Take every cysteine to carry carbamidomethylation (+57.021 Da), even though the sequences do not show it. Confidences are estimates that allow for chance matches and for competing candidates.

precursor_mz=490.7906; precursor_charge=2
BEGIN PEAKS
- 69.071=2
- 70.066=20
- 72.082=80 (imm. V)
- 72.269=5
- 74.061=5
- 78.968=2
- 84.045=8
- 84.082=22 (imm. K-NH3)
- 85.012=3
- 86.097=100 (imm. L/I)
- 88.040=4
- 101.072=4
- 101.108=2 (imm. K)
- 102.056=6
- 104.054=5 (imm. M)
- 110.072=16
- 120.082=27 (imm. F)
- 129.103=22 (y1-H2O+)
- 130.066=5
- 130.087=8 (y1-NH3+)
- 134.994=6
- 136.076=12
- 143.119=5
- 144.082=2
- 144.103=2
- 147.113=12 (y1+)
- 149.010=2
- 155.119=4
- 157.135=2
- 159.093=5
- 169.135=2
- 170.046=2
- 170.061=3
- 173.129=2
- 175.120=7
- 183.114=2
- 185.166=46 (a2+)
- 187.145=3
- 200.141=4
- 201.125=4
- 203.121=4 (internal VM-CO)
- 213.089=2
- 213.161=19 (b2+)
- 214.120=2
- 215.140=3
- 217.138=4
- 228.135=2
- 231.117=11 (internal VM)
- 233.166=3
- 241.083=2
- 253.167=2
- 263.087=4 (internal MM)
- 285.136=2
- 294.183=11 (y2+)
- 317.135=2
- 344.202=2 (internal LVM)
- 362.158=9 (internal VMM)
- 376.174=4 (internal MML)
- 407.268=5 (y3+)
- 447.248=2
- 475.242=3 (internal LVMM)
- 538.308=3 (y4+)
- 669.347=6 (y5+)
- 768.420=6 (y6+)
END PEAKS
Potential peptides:
- VLVMMLFK (99%)
Modifications: none
Elemental formula: C47H81N9O9S2
Calculated mass: 979.5599 Da
Error: +6.9 ppm
Intensity explained: 70%
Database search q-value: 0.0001
Measured neutral mass: 979.567 Da
Order not shown by the fragments: V1-L2

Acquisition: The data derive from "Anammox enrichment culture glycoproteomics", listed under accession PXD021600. Species listed for the study: Candidatus Kuenenia stuttgartensis and Candidatus Brocadia sapporoensis. The sample: material: enrichment culture biomass. The protein sample was treated with trypsin for digestion. Note that the data were acquired on Q Exactive with HCD fragmentation.